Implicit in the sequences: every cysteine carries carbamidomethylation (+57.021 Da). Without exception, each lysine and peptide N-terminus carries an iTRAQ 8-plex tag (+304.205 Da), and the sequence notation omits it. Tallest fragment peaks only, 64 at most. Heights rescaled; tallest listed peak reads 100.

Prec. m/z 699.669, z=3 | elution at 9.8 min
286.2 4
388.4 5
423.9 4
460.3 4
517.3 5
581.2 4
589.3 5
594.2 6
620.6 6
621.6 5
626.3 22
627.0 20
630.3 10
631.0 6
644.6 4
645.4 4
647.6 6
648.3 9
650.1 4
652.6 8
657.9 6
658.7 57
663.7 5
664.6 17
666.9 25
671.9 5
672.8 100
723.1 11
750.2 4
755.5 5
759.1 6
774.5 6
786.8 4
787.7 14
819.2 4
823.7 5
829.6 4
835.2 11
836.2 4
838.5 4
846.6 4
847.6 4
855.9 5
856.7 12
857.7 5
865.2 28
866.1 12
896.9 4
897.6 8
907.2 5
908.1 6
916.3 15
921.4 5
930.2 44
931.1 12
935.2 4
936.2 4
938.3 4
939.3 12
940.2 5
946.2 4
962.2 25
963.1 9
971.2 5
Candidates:
#1 M[+15.9949]EQERQEQEERER [0.90]
Explained intensity: 13% | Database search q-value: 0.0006 | Protein match: Drebrin (Dbn1, Q07266) | Protein positions: 211-223 | Precursor neutral mass: 2095.985 Da | Order not shown by the fragments: M1-E2, Q3-E4, R5-E7, Q8-E9
Annotated peaks: y6^2 = 423.9, y3 = 460.3, b2 = 581.2, y4 = 589.3, b7^2 = 626.3, y9^2 = 630.3, b4 = 838.5, y6 = 846.6, b11^2 = 897.6, b12^2 = 962.2

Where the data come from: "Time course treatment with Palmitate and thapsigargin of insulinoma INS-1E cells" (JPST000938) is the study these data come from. Taxon: Rattus rattus. Experimental condition: material: INS-1E insulinoma cells; strain: INS-1E. Proteolysis was carried out with trypsin. Fragment spectra were generated by CID and measured on LTQ Orbitrap Velos. Expect fragment mass errors of up to 0.5 m/z.